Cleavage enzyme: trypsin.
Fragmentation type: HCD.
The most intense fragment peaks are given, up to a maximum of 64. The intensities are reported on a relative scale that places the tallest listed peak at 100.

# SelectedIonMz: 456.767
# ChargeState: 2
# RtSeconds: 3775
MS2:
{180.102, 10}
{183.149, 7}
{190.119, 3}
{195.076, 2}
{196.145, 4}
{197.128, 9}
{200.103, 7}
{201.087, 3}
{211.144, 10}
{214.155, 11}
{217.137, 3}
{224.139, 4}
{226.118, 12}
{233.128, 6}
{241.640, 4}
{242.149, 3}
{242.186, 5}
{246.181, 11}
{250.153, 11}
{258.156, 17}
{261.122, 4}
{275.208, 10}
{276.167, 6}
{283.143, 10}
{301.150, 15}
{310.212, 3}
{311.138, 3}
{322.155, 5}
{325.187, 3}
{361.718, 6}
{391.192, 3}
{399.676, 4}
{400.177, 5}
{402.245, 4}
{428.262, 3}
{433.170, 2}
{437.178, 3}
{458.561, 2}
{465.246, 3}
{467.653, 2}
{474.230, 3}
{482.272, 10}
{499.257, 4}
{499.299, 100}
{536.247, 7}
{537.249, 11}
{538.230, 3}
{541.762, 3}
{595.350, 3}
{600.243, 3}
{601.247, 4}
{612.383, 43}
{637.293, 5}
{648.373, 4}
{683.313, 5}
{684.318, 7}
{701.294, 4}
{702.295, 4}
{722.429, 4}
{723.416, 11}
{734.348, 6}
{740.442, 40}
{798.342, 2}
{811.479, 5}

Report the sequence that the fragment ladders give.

The neutral mass of the precursor (m/z 456.767, 2+) is 911.519 Da.

From the C-terminus, the y series, with water plus one proton (19.018) as its origin:
y 402.245: +383.227 = a stretch that the mass alone does not identify
y 499.299: +97.054 = P
y 612.383: +113.084 = L/I
y 740.442: +128.059 = Q
y 811.479: +71.037 = A
Beyond the last y ion, up to the whole peptide (MH+): 101.05 = T

Putting the steps together: TAQLP[383.227 Da]. This is not a full sequence. Leu and Ile weigh the same, so both are written L.

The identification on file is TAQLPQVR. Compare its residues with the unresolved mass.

The gap of 383.227 is QVR, calculated 383.228.
Whole peptide: calculated 911.519 Da, measured 911.519.

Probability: 0.99
Fragment assignments:
402.245 y3
499.299 y4
250.153 y4++
612.383 y5
740.442 y6
811.479 y7
301.150 b3
482.272 y4-NH3
241.640 y4-NH3++
595.350 y5-NH3
723.416 y6-NH3
283.143 b3-H2O
183.149 int LP-CO
200.103 int AQ
211.144 int LP
214.155 int QL-CO
226.118 int PQ
242.149 int QL
325.187 int PQV